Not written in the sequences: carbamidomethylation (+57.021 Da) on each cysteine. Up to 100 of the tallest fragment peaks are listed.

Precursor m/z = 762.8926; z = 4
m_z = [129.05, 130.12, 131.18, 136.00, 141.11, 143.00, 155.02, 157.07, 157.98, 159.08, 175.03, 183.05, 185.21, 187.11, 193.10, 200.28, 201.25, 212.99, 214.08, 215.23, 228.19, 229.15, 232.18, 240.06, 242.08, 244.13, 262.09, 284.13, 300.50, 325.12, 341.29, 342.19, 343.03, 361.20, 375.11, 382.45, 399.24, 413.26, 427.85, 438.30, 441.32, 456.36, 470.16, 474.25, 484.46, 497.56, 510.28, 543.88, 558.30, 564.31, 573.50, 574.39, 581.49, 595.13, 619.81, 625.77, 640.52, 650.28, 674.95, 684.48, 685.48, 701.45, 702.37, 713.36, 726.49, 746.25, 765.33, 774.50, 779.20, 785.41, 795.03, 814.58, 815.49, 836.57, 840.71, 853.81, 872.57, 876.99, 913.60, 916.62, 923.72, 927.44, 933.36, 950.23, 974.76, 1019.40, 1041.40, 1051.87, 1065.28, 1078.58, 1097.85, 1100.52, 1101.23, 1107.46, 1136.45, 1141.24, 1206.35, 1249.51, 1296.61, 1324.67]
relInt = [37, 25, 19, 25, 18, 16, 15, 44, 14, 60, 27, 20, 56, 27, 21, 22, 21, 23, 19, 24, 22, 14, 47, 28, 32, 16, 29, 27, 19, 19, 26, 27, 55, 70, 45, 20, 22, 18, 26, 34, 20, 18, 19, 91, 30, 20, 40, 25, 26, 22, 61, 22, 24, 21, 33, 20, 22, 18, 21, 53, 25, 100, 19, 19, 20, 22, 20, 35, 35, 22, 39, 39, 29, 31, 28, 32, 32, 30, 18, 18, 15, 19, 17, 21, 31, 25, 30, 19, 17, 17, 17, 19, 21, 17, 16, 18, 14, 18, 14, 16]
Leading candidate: QTLIALVDGTGLDEHESPGEATLQVIEGR (confidence 0.99)
Formula: C130H214N36O48; Calculated monoisotopic mass: 3047.5411 Da; Precursor mass error: +0.1 ppm; Measured neutral mass: 3047.541 Da
Peak identities:
157.07,y1-H2O
175.03,y1
232.18,y2
361.20,y3
438.30,b4-H2O
456.36,b4
474.25,y4
573.50,y5
574.39,y5 isotope
640.52,b6
701.45,y6
702.37,y6 isotope
814.58,y7
836.57,b8-H2O
1019.40,y19²⁺

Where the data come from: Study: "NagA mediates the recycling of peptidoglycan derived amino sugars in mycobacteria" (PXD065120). Sampled organism(s): Mycolicibacterium smegmatis. Recorded for this sample: material: whole cells; medium: Middlebrook 7H9; time: mid-exponential phase (OD600 0.8); genotype: wild type. Digest: trypsin. Spectra were acquired on Orbitrap Fusion. Low-resolution MS/MS; allow 0.5 m/z on fragment masses.